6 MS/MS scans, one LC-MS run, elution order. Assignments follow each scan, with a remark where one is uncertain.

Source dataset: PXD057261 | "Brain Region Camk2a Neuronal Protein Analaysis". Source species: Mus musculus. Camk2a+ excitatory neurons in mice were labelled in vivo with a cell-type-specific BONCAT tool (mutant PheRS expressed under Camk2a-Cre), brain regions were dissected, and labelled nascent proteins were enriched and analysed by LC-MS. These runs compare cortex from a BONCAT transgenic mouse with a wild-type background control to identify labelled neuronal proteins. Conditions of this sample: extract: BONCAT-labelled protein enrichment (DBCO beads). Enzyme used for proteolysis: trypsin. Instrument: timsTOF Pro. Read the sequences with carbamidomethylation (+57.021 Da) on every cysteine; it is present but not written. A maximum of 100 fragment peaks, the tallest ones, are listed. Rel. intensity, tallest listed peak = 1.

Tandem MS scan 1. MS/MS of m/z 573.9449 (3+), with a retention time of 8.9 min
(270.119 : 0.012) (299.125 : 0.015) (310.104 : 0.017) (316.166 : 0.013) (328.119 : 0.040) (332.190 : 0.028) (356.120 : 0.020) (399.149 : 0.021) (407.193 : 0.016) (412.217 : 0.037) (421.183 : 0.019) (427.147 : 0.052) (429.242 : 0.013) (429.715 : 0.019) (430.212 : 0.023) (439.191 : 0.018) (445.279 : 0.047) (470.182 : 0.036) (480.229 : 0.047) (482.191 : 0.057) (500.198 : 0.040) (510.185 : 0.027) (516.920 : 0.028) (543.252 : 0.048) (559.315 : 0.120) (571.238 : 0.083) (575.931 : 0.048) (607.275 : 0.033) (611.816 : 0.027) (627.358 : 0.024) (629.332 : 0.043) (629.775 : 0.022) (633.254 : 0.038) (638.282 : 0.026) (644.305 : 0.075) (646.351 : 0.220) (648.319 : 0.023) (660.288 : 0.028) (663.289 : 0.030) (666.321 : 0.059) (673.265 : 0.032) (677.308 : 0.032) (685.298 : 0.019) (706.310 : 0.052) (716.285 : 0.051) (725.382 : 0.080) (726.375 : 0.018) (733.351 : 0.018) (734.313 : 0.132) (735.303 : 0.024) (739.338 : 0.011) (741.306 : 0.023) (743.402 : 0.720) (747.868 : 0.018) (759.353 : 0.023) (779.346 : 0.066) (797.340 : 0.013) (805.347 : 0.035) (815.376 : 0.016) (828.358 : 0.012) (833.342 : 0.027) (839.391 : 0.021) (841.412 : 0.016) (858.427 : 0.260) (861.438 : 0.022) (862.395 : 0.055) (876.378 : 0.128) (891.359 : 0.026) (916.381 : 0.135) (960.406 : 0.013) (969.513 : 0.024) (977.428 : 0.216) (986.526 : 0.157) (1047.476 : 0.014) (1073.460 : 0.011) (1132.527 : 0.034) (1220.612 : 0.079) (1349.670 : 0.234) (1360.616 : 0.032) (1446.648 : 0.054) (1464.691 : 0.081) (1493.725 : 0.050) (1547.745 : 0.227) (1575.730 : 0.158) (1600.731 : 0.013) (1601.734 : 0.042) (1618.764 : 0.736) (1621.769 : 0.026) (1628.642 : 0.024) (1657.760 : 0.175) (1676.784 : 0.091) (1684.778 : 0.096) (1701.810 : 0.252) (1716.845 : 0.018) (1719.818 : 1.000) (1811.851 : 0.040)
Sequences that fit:
1) MSGLGESSLDPLAAESR [about even]
Fragment assignments:
y6+	646.351
y7+	743.402
y8+	858.427
y8++	429.715
y13++	666.321
b9+	862.395
b10+	977.428
y6-NH3+	629.332
y7-H2O+	725.382
y7-NH3+	726.375
y8-NH3+	841.412
parent+	1719.818

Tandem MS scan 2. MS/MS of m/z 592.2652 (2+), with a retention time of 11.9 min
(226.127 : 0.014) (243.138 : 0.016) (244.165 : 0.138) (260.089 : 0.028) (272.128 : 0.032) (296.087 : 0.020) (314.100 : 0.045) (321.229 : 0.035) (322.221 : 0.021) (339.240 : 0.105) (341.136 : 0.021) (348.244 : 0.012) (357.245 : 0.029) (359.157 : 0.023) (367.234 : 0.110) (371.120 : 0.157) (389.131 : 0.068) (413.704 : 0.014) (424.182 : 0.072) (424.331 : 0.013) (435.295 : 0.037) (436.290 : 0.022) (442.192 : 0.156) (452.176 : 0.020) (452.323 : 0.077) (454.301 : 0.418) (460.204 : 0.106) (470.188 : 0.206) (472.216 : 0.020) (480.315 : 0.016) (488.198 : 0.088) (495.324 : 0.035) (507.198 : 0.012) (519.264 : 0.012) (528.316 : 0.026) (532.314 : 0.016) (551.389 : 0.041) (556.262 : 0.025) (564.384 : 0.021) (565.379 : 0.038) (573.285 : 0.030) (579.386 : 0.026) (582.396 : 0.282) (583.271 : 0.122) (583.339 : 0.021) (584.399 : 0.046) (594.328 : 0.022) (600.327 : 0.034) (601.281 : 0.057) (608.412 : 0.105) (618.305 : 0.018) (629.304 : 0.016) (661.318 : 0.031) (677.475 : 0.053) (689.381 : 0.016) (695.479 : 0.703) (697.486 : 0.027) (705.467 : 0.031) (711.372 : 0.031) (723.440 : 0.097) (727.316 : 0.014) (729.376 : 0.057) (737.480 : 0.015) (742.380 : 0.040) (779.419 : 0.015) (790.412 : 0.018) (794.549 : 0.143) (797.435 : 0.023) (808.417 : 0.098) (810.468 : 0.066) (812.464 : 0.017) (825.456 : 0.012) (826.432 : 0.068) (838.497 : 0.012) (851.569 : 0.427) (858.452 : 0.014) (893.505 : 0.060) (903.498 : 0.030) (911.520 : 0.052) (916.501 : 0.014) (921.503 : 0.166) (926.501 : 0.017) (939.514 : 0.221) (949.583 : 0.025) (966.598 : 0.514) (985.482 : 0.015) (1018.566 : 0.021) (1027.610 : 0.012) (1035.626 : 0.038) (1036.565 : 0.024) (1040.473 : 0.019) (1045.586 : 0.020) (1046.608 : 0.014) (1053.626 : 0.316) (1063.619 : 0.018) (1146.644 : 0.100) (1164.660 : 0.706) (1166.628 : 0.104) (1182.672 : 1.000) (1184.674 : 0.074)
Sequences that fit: none found
A peptide near this m/z would explain some peaks: ESDGVLKPLPK (2+), giving y2+ 244.165, b4+ 389.131, y4+ 454.301, b5+ 488.198, y5+ 582.396, b6+ 601.281, y6+ 695.479, b7+ 729.376, y7+ 794.549, b8+ 826.432, y8+ 851.569, b9+ 939.514, y9+ 966.598, b10+ 1036.565, y10+ 1053.626

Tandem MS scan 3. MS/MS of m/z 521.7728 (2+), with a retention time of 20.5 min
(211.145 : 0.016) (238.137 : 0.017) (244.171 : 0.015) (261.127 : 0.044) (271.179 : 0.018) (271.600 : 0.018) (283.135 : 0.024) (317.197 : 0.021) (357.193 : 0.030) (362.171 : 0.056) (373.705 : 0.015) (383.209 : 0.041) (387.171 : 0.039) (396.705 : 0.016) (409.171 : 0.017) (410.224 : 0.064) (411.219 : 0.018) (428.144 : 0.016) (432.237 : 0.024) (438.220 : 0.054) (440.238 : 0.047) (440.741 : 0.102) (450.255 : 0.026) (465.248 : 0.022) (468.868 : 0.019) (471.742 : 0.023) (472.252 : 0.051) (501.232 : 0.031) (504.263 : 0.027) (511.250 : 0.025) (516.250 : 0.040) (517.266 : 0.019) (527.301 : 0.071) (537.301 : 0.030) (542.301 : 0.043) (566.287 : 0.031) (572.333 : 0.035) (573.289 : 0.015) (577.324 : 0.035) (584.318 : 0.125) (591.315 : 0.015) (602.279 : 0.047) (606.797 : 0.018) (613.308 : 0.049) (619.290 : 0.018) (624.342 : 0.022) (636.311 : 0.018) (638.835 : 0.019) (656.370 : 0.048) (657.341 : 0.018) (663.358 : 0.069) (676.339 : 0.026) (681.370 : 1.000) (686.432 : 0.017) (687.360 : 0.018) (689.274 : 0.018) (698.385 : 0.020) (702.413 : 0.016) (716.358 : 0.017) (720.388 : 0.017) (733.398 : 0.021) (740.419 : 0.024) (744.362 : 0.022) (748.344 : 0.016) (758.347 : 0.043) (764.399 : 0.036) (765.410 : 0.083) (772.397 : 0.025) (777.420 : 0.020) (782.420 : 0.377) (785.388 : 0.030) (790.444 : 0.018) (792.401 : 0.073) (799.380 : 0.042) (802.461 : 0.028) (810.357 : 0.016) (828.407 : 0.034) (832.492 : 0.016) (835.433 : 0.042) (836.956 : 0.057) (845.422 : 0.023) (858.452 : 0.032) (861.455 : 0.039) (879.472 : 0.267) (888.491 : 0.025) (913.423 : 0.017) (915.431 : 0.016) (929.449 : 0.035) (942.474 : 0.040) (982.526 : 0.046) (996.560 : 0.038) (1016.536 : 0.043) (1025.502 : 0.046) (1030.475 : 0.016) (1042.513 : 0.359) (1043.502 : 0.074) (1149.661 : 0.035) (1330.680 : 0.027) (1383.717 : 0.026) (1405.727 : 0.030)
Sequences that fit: none found

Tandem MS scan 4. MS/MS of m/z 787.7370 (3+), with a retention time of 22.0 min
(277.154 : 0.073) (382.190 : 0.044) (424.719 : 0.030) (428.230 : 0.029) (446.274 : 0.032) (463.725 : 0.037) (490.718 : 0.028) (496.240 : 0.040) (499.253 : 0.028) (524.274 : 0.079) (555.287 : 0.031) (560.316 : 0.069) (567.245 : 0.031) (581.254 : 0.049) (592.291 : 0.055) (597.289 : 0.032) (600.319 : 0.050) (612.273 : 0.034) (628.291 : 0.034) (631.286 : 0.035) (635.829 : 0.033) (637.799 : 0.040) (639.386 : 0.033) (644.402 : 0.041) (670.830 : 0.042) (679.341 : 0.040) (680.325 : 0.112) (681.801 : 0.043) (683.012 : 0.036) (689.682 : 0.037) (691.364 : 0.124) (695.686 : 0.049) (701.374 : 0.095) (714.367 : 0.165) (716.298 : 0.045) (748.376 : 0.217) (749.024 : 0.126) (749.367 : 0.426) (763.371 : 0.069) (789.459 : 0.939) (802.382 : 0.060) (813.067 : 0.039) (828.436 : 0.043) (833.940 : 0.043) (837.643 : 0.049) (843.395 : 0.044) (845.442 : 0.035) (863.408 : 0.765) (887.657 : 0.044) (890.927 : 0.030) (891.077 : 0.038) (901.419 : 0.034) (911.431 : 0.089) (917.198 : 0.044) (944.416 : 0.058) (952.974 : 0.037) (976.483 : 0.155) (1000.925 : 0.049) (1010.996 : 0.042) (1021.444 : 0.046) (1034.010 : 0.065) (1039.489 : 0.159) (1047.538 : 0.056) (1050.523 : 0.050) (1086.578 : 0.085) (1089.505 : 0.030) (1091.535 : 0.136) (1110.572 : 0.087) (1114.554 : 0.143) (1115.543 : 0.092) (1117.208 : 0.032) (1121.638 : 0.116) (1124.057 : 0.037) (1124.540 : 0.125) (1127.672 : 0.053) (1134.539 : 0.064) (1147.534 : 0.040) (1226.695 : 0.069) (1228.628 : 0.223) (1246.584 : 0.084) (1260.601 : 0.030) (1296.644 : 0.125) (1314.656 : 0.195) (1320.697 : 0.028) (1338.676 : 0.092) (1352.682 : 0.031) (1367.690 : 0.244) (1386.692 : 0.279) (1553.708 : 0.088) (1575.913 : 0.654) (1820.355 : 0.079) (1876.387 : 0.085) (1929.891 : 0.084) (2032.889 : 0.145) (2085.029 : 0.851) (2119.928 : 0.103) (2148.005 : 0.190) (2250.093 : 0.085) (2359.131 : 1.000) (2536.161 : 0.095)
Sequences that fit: not identified

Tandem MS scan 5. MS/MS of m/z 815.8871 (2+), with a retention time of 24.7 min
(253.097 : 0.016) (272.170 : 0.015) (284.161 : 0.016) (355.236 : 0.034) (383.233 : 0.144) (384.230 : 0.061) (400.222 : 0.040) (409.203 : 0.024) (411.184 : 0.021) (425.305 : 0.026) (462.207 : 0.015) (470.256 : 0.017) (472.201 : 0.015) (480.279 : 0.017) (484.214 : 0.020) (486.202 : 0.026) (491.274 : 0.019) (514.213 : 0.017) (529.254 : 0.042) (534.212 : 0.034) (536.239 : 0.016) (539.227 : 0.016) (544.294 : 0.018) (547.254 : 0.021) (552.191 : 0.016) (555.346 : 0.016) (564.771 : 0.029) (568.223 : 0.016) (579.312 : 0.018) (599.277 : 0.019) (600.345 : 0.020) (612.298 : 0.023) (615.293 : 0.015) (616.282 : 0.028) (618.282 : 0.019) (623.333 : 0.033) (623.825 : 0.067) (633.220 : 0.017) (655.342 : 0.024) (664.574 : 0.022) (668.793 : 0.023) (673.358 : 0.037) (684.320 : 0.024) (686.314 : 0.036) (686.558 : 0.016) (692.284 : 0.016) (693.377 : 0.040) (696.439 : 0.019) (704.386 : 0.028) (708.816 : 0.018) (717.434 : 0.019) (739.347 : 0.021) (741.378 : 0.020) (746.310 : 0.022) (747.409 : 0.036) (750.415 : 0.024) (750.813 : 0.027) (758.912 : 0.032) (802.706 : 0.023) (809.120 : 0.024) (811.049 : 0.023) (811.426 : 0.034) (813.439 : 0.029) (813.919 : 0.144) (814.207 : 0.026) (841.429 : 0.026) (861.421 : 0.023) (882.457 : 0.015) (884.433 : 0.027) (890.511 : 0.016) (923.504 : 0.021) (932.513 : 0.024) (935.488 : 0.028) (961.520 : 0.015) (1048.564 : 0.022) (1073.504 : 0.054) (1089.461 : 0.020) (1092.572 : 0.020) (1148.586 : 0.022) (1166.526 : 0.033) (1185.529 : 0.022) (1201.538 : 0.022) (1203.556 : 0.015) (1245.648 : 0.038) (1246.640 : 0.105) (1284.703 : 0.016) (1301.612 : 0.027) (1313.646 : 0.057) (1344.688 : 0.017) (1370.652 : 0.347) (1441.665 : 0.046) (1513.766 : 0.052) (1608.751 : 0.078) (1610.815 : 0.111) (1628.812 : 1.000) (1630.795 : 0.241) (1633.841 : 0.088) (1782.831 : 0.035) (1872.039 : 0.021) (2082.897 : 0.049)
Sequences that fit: none found

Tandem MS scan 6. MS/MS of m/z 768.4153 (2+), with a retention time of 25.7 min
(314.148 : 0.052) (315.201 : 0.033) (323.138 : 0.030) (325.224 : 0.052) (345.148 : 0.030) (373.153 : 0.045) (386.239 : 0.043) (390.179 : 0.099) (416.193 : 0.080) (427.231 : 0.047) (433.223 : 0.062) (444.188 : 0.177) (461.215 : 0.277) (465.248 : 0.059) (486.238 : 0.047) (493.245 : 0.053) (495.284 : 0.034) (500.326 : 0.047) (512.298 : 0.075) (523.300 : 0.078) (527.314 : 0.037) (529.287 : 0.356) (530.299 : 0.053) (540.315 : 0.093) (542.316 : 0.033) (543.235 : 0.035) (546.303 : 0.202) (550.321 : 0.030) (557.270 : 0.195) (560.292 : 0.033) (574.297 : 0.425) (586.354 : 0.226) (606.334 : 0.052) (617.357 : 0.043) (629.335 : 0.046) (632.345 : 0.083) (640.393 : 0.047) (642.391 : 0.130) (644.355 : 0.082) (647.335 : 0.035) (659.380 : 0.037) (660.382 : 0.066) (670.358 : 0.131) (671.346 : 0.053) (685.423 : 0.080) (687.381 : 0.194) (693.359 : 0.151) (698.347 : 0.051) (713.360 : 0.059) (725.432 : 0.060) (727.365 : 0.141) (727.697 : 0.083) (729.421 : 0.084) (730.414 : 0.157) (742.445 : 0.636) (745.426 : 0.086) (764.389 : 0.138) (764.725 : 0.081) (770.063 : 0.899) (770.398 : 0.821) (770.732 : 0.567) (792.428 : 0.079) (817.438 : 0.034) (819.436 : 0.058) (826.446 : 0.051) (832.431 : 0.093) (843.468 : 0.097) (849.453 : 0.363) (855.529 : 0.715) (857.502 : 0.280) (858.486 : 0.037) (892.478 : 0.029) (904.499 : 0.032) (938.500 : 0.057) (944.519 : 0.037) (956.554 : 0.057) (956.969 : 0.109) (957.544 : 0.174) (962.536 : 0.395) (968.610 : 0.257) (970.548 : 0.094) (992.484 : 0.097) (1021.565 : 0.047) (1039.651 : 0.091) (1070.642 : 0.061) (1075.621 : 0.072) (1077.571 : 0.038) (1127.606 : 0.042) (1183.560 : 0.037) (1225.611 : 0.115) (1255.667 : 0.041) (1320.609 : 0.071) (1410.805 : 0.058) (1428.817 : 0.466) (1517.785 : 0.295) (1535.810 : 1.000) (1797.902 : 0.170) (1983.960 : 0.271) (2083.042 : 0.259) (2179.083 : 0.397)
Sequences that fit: unknown